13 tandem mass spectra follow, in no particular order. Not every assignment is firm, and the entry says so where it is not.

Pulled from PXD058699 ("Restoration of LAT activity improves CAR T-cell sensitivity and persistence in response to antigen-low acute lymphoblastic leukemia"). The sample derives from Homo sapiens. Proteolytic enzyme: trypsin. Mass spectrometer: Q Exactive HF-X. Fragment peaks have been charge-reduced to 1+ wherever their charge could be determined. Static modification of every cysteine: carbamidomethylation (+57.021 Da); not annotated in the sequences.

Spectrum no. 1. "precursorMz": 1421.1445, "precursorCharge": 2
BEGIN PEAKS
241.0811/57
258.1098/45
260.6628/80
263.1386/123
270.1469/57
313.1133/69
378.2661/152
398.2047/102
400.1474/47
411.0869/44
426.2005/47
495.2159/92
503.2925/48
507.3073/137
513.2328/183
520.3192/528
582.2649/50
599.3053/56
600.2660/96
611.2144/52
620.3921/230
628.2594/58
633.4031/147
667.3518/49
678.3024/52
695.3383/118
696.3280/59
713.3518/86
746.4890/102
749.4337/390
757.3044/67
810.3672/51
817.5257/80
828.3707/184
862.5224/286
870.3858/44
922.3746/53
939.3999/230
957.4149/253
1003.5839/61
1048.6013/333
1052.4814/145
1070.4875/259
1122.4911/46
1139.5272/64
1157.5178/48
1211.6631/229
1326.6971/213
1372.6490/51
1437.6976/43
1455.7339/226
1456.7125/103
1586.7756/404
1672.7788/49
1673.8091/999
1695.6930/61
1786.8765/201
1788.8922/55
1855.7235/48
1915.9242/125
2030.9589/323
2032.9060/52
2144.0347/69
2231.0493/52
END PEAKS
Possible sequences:
  SIS(ph)QDSLDELSMEDYWIELENIK(+4) | 55%
  S(ph)ISQDSLDELSMEDYWIELENIK(+4) | 40%
Same sequence; the site is what is uncertain.
From protein: Rho GTPase-activating protein 18 (ARHGAP18, Q8N392) | Taxon: Homo sapiens | Precursor neutral mass: 2840.274 Da
Ions assigned (best match): 378.2661 [y3] | 507.3073 [y4] | 620.3921 [y5] | 749.4337 [y6] | 862.5224 [y7] | 1048.6013 [y8] | 1211.6631 [y9] | 1326.6971 [y10] | 1455.7339 [y11] | 1586.7756 [y12] | 1673.8091 [y13] | 1786.8765 [y14] | 1915.9242 [y15] | 2030.9589 [y16] | 2144.0347 [y17] | 2231.0493 [y18] | 611.2144 [b5] | 270.1469 [b3-H3PO4] | 398.2047 [b4-H3PO4] | 513.2328 [b5-H3PO4] | 600.2660 [b6-H3PO4] | 713.3518 [b7-H3PO4] | 828.3707 [b8-H3PO4] | 957.4149 [b9-H3PO4] | 1070.4875 [b10-H3PO4] | 1157.5178 [b11-H3PO4] | 1695.6930 [b15-H3PO4]

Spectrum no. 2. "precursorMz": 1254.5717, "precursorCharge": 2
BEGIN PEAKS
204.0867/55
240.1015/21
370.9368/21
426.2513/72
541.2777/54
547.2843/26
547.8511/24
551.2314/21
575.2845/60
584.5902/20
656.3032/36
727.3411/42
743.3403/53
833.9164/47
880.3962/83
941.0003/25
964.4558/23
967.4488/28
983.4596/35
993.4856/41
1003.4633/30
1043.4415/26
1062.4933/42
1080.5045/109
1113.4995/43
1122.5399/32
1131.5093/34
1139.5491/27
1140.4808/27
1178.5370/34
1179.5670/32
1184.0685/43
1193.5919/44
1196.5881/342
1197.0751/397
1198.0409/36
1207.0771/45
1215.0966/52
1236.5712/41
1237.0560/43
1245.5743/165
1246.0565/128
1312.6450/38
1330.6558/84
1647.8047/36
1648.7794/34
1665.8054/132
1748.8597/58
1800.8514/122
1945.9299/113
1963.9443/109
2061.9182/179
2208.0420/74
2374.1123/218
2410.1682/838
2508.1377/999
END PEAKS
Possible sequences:
  AIFDGAST(ph)PTHHLSLHSDDSSTK(+4) | 85%
  AIFDGAS(ph)TPTHHLSLHSDDSSTK(+4) | 10%
Same sequence; the site is what is uncertain.
Modifications: phosphorylation on T8 and a SILAC label on K23 | Theoretical neutral mass: 2507.1268 Da | Bond coverage: 12 of 22 | From protein: Cerebral cavernous malformations 2 protein (CCM2, Q9BSQ5) | Taxon: Homo sapiens | Precursor neutral mass: 2507.129 Da | Residues the ladder does not order: A1-D4, G5-A6, S7-T8, P9-H11, S20-K23
Ions assigned (best match): 426.2513 [y4] | 541.2777 [y5] | 656.3032 [y6] | 743.3403 [y7] | 880.3962 [y8] | 993.4856 [y9] | 1080.5045 [y10] | 1193.5919 [y11] | 1330.6558 [y12] | 1665.8054 [y15] | 967.4488 [y17²⁺] | 2061.9182 [y19] | 575.2845 [b6] | 1062.4933 [y10-H2O] | 1312.6450 [y12-H2O] | 1647.8047 [y15-H2O] | 1648.7794 [y15-NH3] | 1748.8597 [y16-H3PO4] | 1963.9443 [y19-H3PO4] | 547.2843 [a6] | 1245.5743 [precursor-H2O²⁺] | 1246.0565 [precursor-NH3²⁺] | 2508.1377 [precursor]

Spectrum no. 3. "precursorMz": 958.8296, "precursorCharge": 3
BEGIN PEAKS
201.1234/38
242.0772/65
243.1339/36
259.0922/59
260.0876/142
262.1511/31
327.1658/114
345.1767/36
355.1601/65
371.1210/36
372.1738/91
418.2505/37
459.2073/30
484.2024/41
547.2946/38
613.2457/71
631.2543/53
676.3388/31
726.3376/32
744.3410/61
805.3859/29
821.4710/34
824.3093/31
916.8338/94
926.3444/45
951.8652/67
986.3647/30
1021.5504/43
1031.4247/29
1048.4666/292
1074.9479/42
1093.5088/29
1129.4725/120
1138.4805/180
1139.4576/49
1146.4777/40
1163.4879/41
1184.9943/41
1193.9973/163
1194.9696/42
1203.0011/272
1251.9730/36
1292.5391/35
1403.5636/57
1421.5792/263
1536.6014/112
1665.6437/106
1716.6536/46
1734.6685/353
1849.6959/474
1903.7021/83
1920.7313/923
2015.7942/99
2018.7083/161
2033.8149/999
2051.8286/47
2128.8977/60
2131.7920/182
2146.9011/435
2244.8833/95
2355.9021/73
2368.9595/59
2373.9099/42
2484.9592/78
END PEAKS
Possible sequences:
  TEVEIS(ph)DHNDSLLM(ox)K(+4)PLR(+6)FR(+6)ETK(+4) | 15%
  T(ph)EVEISDHNDSLLM(ox)K(+4)PLR(+6)FR(+6)ETK(+4) | 10%
  TEVEISDHNDSLLM(ox)K(+4)PLR(+6)FR(+6)ET(ph)K(+4) | 5%
  something unlisted | 70%
Same sequence; the site is what is uncertain.
Precursor neutral mass: 2873.467 Da
Ions assigned (best match): 459.2073 [b4] | 1403.5636 [b12-NH3]

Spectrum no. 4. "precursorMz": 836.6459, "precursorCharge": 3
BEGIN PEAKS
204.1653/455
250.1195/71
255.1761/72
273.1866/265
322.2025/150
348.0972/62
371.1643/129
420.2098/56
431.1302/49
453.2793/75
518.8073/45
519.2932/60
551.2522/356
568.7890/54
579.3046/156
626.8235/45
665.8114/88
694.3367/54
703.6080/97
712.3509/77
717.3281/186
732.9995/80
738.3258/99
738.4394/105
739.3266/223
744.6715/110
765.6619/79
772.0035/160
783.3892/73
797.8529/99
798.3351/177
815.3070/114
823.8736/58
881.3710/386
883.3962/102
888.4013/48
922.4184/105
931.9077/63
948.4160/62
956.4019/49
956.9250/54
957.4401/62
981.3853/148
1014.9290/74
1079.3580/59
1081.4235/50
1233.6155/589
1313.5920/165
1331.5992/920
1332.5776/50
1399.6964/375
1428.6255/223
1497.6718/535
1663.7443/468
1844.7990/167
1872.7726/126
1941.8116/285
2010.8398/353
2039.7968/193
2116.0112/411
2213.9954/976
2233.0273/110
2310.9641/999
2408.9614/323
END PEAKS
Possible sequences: no reliable match
Precursor neutral mass: 2506.916 Da

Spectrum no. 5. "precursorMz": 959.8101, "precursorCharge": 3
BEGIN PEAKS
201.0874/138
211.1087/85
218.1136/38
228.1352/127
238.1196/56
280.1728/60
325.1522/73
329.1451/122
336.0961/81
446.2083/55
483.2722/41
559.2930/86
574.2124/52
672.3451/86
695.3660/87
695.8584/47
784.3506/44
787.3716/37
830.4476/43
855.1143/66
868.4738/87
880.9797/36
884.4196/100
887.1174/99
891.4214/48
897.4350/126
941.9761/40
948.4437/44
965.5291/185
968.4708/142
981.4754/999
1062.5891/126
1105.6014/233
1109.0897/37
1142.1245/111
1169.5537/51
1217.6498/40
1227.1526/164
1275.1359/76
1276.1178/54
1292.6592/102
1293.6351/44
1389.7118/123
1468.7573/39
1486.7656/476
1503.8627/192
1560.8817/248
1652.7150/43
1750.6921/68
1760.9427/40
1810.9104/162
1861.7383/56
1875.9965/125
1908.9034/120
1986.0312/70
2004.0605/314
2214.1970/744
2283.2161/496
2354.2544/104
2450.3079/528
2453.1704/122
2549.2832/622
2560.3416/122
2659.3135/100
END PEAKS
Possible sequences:
  AEQPAS(ph)PLQDAEGPPAK(+4)PWTSLLEEK(+4) | 80%
  something unlisted | 20%
Precursor neutral mass: 2876.408 Da
Ions assigned: 1503.8627 [y13] | 1560.8817 [y14] | 1760.9427 [y16] | 880.9797 [y16²⁺] | 1875.9965 [y17] | 2004.0605 [y18] | 2214.1970 [y20] | 2549.2832 [y23] | 1275.1359 [y23²⁺] | 201.0874 [b2] | 329.1451 [b3] | 1986.0312 [y18-H2O] | 2283.2161 [y21-H3PO4] | 1142.1245 [y21-H3PO4²⁺] | 2354.2544 [y22-H3PO4] | 2659.3135 [y24-H2O] | 1169.5537 [b22-H2O²⁺] | 336.0961 [internal PAS(ph)]

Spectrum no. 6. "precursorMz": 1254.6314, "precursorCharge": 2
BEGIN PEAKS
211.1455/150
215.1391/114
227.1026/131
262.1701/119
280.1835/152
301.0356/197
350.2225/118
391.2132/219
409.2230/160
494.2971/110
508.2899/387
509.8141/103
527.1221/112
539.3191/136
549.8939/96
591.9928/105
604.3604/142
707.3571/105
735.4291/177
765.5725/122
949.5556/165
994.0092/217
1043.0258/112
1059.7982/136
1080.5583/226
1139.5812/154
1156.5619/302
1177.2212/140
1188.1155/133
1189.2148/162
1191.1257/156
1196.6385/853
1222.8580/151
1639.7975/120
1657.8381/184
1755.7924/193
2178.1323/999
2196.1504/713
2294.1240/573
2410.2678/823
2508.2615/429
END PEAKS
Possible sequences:
  ITPLSLQTQGSS(ph)HETLNIVEEK(+4) | 45%
  ITPLSLQTQGS(ph)SHETLNIVEEK(+4) | 35%
  something unlisted | 20%
Same sequence; the site is what is uncertain.
From protein: Band 4.1-like protein 2 (EPB41L2, O43491) | Taxon: Homo sapiens | Precursor neutral mass: 2507.248 Da
Ions assigned (best match): 280.1835 [y2] | 409.2230 [y3] | 508.2899 [y4] | 735.4291 [y6] | 949.5556 [y8] | 1755.7924 [y15] | 2294.1240 [y20] | 215.1391 [b2] | 262.1701 [y2-H2O] | 391.2132 [y3-H2O] | 604.3604 [y5-NH3] | 1657.8381 [y15-H3PO4] | 2196.1504 [y20-H3PO4] | 494.2971 [b5-H2O] | 2508.2615 [precursor] | 539.3191 [internal PLSLQ]

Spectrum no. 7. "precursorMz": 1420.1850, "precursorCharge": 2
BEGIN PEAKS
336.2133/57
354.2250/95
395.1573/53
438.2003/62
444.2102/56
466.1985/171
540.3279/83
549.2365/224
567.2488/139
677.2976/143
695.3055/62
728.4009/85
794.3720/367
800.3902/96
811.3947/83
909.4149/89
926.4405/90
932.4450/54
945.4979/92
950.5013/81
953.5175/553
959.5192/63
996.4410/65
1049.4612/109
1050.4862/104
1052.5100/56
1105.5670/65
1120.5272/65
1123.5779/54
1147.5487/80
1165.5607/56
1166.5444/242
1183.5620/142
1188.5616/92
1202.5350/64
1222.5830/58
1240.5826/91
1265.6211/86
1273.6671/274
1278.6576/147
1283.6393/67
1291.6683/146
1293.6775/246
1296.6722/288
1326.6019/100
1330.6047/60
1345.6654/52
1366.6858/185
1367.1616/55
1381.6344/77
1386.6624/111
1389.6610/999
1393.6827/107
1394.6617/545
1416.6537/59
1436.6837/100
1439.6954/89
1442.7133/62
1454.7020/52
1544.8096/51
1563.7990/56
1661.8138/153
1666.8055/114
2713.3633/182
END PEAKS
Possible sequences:
  QEGPATQVDSAVGTLPATSPQSTS(ph)VQAK(+4) | 35%
  QEGPATQVDSAVGTLPATSPQST(ph)SVQAK(+4) | 15%
  QEGPATQVDSAVGTLPATSPQS(ph)TSVQAK(+4) | 10%
  something unlisted | 40%
Same sequence; the site is what is uncertain.
Precursor neutral mass: 2838.355 Da
Ions assigned (best match): 932.4450 [y8] | 800.3902 [y15²⁺] | 811.3947 [b8] | 1183.5620 [b12] | 1240.5826 [b13] | 1454.7020 [b15] | 395.1573 [b4-NH3] | 466.1985 [b5-NH3] | 567.2488 [b6-NH3] | 695.3055 [b7-NH3] | 794.3720 [b8-NH3] | 996.4410 [b10-NH3] | 1165.5607 [b12-H2O] | 1166.5444 [b12-NH3] | 1222.5830 [b13-H2O] | 1436.6837 [b15-H2O] | 444.2102 [internal TQVD]

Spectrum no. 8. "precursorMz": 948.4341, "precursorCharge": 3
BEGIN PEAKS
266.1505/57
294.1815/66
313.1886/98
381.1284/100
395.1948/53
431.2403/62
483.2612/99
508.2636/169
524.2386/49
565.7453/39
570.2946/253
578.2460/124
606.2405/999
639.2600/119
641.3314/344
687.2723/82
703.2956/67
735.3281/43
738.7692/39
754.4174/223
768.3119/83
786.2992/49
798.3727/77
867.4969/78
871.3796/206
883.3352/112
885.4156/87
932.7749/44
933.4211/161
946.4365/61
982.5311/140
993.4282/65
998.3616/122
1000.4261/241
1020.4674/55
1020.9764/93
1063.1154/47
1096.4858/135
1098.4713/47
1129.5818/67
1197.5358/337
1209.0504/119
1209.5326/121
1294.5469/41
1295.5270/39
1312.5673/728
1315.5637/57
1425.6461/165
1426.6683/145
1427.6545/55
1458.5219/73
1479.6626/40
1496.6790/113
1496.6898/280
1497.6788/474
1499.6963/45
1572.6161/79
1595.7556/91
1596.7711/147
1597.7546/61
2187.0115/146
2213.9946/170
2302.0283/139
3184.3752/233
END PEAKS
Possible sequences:
  IAQPSM(ox)TAS(ph)PQTEEFFDLIASSQSR(+6) | 50%
  IAQPS(ph)M(ox)TASPQTEEFFDLIASSQSR(+6) | 15%
  IAQPSM(ox)T(ph)ASPQTEEFFDLIASSQSR(+6) | 10%
  IAQPSM(ox)TASPQT(ph)EEFFDLIASSQSR(+6) | 10%
Same sequence; the site is what is uncertain.
From protein: G-protein-signaling modulator 1 (GPSM1, Q86YR5) | Taxon: Homo sapiens | Precursor neutral mass: 2842.280 Da
Ions assigned (best match): 483.2612 [y4] | 570.2946 [y5] | 641.3314 [y6] | 754.4174 [y7] | 867.4969 [y8] | 982.5311 [y9] | 1129.5818 [y10] | 313.1886 [b3] | 798.3727 [b8-H2O] | 885.4156 [b9-H3PO4]

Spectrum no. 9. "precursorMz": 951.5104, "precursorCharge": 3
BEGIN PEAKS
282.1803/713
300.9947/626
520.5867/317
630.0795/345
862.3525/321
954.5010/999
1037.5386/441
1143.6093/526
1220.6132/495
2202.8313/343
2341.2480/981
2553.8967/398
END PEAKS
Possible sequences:
  VSLLGPVTTPEHQLLK(+4)T(ph)PSSSSLSQR(+6) | 55%
  something unlisted | 45%
Precursor neutral mass: 2851.509 Da
Ions assigned: 954.5010 [y9] | 1143.6093 [y20²⁺] | 1220.6132 [y22²⁺] | 1037.5386 [y10-H3PO4] | 282.1803 [b3-H2O]

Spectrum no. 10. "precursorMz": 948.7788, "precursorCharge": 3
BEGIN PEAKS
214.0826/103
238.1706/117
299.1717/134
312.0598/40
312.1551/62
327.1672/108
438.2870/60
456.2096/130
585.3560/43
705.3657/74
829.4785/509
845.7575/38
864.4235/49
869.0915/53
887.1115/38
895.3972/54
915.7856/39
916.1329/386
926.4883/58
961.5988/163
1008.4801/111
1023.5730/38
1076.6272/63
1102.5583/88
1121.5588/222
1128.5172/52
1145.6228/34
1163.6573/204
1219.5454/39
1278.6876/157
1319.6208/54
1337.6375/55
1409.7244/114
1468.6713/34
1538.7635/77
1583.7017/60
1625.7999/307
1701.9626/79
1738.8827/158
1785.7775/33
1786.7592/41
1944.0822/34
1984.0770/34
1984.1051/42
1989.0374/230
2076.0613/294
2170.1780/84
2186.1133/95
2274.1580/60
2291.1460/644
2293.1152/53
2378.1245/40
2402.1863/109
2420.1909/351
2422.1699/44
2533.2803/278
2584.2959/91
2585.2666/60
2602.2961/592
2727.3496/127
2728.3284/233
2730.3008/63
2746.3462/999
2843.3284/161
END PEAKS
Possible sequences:
  S(ph)GSLESQSHLLSEMDSDK(+4)PFFSLSK(+4) | 60%
  SGS(ph)LESQSHLLSEMDSDK(+4)PFFSLSK(+4) | 35%
Same sequence; the site is what is uncertain.
From protein: FERM domain-containing protein 4B (FRMD4B, Q9Y2L6) | Taxon: Homo sapiens | Precursor neutral mass: 2843.315 Da
Ions assigned (best match): 238.1706 [y2] | 438.2870 [y4] | 585.3560 [y5] | 829.4785 [y7] | 961.5988 [y8] | 1076.6272 [y9] | 1163.6573 [y10] | 1278.6876 [y11] | 1409.7244 [y12] | 705.3657 [y12²⁺] | 1538.7635 [y13] | 1625.7999 [y14] | 1738.8827 [y15] | 926.4883 [y16²⁺] | 1989.0374 [y17] | 2076.0613 [y18] | 1102.5583 [y19²⁺] | 2291.1460 [y20] | 2420.1909 [y21] | 2533.2803 [y22] | 312.0598 [b3] | 1219.5454 [b11] | 2186.1133 [y19-H2O] | 2402.1863 [y21-H2O] | 2602.2961 [y23-H2O] | 214.0826 [b3-H3PO4] | 327.1672 [b4-H3PO4] | 456.2096 [b5-H3PO4] | 895.3972 [b9-H3PO4] | 1008.4801 [b10-H3PO4] | 1121.5588 [b11-H3PO4] | 1337.6375 [b13-H3PO4] | 1468.6713 [b14-H3PO4] | 1583.7017 [b15-H3PO4] | 1785.7775 [b17-H3PO4]

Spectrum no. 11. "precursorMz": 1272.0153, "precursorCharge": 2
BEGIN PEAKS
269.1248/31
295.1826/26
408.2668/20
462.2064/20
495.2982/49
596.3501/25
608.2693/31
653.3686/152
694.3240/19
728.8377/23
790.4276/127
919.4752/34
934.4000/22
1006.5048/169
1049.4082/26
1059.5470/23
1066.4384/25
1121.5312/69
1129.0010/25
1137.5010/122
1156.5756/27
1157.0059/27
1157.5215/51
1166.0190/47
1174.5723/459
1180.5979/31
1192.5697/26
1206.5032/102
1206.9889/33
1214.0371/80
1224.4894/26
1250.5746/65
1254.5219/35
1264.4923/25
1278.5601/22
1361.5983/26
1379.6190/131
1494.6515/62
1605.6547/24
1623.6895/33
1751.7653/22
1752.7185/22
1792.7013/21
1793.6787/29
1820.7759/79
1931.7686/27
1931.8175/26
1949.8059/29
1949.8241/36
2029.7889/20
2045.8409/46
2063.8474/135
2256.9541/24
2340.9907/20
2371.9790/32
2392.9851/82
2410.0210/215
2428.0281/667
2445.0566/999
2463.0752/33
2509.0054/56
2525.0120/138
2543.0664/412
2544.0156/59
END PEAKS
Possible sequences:
  NGPLNES(ph)QEDEEDSEHGTSLNR(+6) | 99%
Modifications: phosphorylation on S7 and a heavy SILAC label on R22 | Theoretical neutral mass: 2542.0188 Da | Bond coverage: 16 of 21 | From protein: Serine/threonine-protein kinase TAO3 (TAOK3, Q9H2K8) | Taxon: Homo sapiens | Precursor neutral mass: 2542.016 Da | Residues the ladder does not order: N1-G2, L4-S7, N21-R22
Ions assigned: 295.1826 [y2] | 408.2668 [y3] | 495.2982 [y4] | 596.3501 [y5] | 653.3686 [y6] | 790.4276 [y7] | 919.4752 [y8] | 1006.5048 [y9] | 1121.5312 [y10] | 1250.5746 [y11] | 1379.6190 [y12] | 1494.6515 [y13] | 1623.6895 [y14] | 1751.7653 [y15] | 2371.9790 [y20] | 269.1248 [b3] | 1049.4082 [b9] | 1361.5983 [y12-H2O] | 1820.7759 [y16-H3PO4] | 1949.8059 [y17-H3PO4] | 2029.7889 [y17-H2O] | 2063.8474 [y18-H3PO4] | 1137.5010 [y20-H3PO4²⁺] | 1166.0190 [y21-H3PO4²⁺] | 1206.5032 [y21-NH3²⁺] | 608.2693 [b6-NH3] | 694.3240 [b7-H3PO4] | 1066.4384 [b10-H3PO4] | 1792.7013 [b16-H3PO4]

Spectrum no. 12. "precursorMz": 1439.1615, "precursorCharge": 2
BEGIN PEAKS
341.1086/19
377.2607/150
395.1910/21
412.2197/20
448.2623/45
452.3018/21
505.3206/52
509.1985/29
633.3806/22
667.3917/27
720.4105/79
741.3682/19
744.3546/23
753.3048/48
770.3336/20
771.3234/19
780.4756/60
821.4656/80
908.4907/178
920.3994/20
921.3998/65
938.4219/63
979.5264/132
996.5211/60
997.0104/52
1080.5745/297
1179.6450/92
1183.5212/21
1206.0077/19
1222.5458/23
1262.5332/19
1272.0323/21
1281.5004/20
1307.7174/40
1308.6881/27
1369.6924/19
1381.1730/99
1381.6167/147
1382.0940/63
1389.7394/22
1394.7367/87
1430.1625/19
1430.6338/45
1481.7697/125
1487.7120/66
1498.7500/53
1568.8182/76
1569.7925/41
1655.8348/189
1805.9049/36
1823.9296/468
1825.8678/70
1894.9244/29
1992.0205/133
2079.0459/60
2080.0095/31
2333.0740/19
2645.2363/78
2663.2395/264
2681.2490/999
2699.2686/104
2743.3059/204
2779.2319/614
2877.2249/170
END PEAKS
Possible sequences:
  QLSTSS(ph)DSPAPASSSSQVTASTSQQPVR(+6) | 30%
  QLSTS(ph)SDSPAPASSSSQVTASTSQQPVR(+6) | 30%
  QLS(ph)TSSDSPAPASSSSQVTASTSQQPVR(+6) | 15%
  QLST(ph)SSDSPAPASSSSQVTASTSQQPVR(+6) | 15%
Same sequence; the site is what is uncertain.
From protein: KAT8 regulatory NSL complex subunit 1 (KANSL1, Q7Z3B3) | Taxon: Homo sapiens | Precursor neutral mass: 2876.308 Da
Ions assigned (best match): 377.2607 [y3] | 505.3206 [y4] | 633.3806 [y5] | 720.4105 [y6] | 821.4656 [y7] | 908.4907 [y8] | 979.5264 [y9] | 1080.5745 [y10] | 1179.6450 [y11] | 1307.7174 [y12] | 1394.7367 [y13] | 1481.7697 [y14] | 1568.8182 [y15] | 1655.8348 [y16] | 1823.9296 [y18] | 1992.0205 [y20] | 996.5211 [y20²⁺] | 2079.0459 [y21] | 1805.9049 [y18-H2O] | 412.2197 [b4-H2O] | 1430.1625 [precursor-H2O²⁺]

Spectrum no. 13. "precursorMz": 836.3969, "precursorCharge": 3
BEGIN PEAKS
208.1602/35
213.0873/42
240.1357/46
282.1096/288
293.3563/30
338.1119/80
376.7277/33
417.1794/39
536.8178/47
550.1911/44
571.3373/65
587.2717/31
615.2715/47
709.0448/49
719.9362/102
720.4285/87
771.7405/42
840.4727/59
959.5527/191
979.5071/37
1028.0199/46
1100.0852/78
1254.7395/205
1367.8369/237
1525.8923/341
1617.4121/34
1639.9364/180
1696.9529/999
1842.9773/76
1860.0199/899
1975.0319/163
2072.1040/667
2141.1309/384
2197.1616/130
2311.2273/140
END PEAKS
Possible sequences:
  LGS(ph)PDYGNSALLS(ph)LPGYR(+6)PTTR(+6) | 90%
Modifications: phosphorylation on S3, phosphorylation on S13, a heavy SILAC label on R18 and a heavy SILAC label on R22 | Theoretical neutral mass: 2506.1697 Da | Bond coverage: 4 of 21 | From protein: Nuclear mitotic apparatus protein 1 (NUMA1, Q14980) | Taxon: Homo sapiens | Precursor neutral mass: 2506.169 Da | Residues the ladder does not order: L1-S3, P4-D5, Y6-S13, P15-R22
Ions assigned: 959.5527 [y8] | 536.8178 [y9²⁺] | 979.5071 [y17²⁺] | 338.1119 [b3] | 550.1911 [b5] | 571.3373 [y10-H3PO4²⁺] | 1254.7395 [y11-H3PO4] | 1367.8369 [y12-H3PO4] | 719.9362 [y13-H3PO4²⁺] | 1525.8923 [y14-H3PO4] | 1639.9364 [y15-H3PO4] | 1696.9529 [y16-H3PO4] | 1860.0199 [y17-H3PO4] | 1975.0319 [y18-H3PO4] | 1028.0199 [y18-H2O²⁺] | 2072.1040 [y19-H3PO4] | 240.1357 [b3-H3PO4] | 615.2715 [b6-H3PO4] | 213.0873 [internal PD]